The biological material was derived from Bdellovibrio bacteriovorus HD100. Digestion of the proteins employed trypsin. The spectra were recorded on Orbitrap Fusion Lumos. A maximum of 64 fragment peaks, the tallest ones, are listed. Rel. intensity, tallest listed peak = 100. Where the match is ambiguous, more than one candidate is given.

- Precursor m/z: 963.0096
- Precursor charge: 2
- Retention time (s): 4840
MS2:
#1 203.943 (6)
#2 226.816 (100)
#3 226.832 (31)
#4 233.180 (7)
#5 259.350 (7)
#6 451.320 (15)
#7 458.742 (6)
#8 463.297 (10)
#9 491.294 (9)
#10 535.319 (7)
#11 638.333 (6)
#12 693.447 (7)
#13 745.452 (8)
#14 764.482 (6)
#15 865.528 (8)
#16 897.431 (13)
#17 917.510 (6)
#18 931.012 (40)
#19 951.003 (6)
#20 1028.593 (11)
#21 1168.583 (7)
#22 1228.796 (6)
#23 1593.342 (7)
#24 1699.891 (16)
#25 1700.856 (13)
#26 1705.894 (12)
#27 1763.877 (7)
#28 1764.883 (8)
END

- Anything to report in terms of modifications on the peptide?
  Yes. To report: a TMTpro tag on the N-terminus, oxidation on M2 and a TMTpro tag on K10.

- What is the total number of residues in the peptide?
  10 amino acid residues.

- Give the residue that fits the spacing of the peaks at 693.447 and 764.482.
  They sit 71.035 apart, and that matches alanine (A) (residue mass 71.037).

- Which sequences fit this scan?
  [TMTpro]-WM[Oxidation]QMYTALEK[TMTpro] [0.95]

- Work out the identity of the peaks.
  m/z 451.320: y(1)
m/z 463.297: a(1)
m/z 491.294: b(1)
m/z 638.333: b(2)
m/z 693.447: y(3)
m/z 764.482: y(4)
m/z 865.528: y(5)
m/z 897.431: b(4)
m/z 931.012: p-CH4SO(2+)
m/z 1028.593: y(6)
m/z 1168.583: b(7)-CH4SO